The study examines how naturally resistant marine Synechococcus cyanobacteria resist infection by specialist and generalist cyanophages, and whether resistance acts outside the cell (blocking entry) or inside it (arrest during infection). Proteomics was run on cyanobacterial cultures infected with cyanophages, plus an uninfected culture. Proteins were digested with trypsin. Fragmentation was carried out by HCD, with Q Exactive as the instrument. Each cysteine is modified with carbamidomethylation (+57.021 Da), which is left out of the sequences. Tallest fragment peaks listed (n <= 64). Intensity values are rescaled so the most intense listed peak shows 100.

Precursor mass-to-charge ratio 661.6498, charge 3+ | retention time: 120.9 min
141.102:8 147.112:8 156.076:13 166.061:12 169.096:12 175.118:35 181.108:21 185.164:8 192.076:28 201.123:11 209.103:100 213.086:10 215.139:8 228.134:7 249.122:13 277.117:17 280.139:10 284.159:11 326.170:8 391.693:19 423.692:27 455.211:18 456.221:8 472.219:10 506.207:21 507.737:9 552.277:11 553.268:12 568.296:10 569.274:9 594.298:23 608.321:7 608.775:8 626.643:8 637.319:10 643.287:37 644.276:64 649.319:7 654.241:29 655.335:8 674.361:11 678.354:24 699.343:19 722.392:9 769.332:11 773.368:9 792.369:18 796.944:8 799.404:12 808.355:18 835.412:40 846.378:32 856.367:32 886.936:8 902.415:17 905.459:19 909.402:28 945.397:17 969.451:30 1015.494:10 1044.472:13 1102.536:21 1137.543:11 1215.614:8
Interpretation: ATHEIFM[Oxidation]PALSSTM[Oxidation]TEGK
Confidence: probable, 85%
Could also be: other (outside chance, 15%)
Modified residues: oxidation on M7 and oxidation on M14 | Molecular formula: C84H135N21O30S2 | Error: +7.6 ppm | Intensity explained: 31% | Cleavages seen: 8 of 17 | Neutral mass: 1981.928 Da
Assignments: {"y(1)": 147.112, "y(4)-NH3(2+)": 209.103, "b(7)(2+)": 423.692, "b(8)(2+)": 472.219, "b(9)(2+)": 507.737, "b(5)": 552.277, "y(11)(2+)": 569.274, "b(6)": 699.343, "y(7)": 769.332, "y(8)-CH4SO": 792.369, "b(7)": 846.378, "y(8)": 856.367, "y(9)-CH4SO": 905.459, "y(9)": 969.451, "y(11)": 1137.543}